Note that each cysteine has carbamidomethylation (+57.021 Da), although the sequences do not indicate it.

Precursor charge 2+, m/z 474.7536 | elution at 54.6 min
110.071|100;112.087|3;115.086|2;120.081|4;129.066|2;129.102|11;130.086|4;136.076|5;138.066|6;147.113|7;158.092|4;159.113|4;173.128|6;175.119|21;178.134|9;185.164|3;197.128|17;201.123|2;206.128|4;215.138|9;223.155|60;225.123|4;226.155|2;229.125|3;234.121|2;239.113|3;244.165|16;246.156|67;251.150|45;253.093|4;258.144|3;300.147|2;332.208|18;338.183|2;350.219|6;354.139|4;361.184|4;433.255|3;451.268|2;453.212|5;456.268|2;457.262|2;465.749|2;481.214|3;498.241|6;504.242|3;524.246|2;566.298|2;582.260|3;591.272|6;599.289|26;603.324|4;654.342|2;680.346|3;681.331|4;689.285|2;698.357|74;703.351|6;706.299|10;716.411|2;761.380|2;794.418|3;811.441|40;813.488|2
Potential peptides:
1) HLVTHDAR: almost certain, 99%
Mass error: -1.1 ppm | Neutral mass: 947.493 Da | Specificity: one end was not made by the enzyme | Order not shown by the fragments: none
Peak annotations:
175.119 → y1 +R
246.156 → y2 +A
361.184 → y3 +D
498.241 → y4 +H
599.289 → y5 +T
300.147 → y5++
698.357 → y6 +V
811.441 → y7 +L
251.150 → b2 +HL
350.219 → b3 +V
451.268 → b4 +T
703.351 → b6 +HD
158.092 → y1-NH3
481.214 → y4-NH3
582.260 → y5-NH3
680.346 → y6-H2O
681.331 → y6-NH3
794.418 → y7-NH3
332.208 → b3-H2O
433.255 → b4-H2O
223.155 → a2
465.749 → p-H2O++
173.128 → internal VT-CO
201.123 → internal VT
239.113 → internal TH
253.093 → internal HD
338.183 → internal VTH
354.139 → internal THD
453.212 → internal VTHD
110.071 → imm(H)
112.087 → imm(R-NH3)

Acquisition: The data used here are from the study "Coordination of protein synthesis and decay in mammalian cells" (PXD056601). Organism(s): Mus musculus. The digesting enzyme was trypsin. Instrument: Orbitrap Exploris 480; fragmentation: HCD.